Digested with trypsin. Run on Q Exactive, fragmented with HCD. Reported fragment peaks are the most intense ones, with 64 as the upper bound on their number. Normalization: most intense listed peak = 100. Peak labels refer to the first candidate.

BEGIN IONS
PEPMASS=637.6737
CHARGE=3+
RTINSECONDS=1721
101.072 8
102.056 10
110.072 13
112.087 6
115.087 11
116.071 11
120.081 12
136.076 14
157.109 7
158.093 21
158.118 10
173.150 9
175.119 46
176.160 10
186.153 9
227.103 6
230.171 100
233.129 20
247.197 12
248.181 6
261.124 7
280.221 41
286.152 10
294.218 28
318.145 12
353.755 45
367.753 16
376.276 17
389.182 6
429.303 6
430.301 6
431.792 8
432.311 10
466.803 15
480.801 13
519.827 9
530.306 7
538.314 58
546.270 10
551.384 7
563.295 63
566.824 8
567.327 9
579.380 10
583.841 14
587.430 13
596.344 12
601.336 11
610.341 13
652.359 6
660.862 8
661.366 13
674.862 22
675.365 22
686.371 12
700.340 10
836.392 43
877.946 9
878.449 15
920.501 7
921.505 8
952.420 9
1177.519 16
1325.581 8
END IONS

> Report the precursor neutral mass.
That works out to 1909.999 Da: (m/z − 1.00728) × 3.

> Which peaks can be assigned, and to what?
Imm-E: 102.056
Imm-R-NH3: 112.087
Imm-F: 120.081
Imm-Y: 136.076
y1-H2O+: 157.109
y1-NH3+: 158.093
y1+: 175.119
internal PE: 227.103
tag ion: 230.171
internal PY-CO: 233.129
internal PY: 261.124
y3-NH3+: 286.152
b1++: 294.218
internal PYG: 318.145
b2++: 367.753
internal PYGA: 389.182
b4++: 480.801
b5++: 538.314
y5-NH3+: 546.270
y5+: 563.295
b6++: 566.824
b6++ M+1: 567.327
b1+: 587.430
b7-H2O++: 601.336
b7++: 610.341
b8++: 674.862
b8++ M+1: 675.365
y8+: 836.392
y11+: 1177.519

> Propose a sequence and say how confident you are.
[+229.1629]-K[+229.1629]FPEDGSEPYGAR
Conf.: 99%
Not ruled out: none found

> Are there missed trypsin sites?
Yes; the enzyme missed 1, after K1.